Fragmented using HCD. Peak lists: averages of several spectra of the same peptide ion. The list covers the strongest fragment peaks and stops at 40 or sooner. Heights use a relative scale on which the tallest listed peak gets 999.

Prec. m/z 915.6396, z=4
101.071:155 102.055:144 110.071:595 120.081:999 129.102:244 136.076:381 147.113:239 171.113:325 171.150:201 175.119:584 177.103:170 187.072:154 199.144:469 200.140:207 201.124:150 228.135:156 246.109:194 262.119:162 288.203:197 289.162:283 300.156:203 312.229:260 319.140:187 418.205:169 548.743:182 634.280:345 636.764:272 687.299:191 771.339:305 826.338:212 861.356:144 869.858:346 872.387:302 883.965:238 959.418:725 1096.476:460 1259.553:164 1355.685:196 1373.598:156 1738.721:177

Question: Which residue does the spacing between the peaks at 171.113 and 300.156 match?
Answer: Peak-to-peak difference 129.043; matches glutamate (E), residue mass 129.043.

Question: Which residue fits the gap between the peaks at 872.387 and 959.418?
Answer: The spacing of 87.031 matches serine (S), whose residue mass is 87.032.

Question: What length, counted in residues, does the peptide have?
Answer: Its length is 31 residues.

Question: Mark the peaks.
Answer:
F immonium	120.08
y8	959.42
H immonium	110.07
y1	175.12
y9	1096.48
Y immonium	136.08
y14 2+	869.86
y5	634.28
b2	171.11
y6	771.34
y7	872.39
y2	289.16
b11 2+	636.76
y13 2+	826.34
int NI-CO	200.14
b3	300.16
y11 2+	687.30
int GFN	319.14
y9 2+	548.74
y14	1738.72
y3	418.21
y10	1259.55
int FN	262.12
int NI	228.14
Q immonium	101.07
int GE	187.07
int IS	201.12
E immonium	102.06

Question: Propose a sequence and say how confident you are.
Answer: IGEM(ox)SQEHQTDFAGFNISYDNYHSTHSEENR
Estimated probability: 0.99
Alternatives: none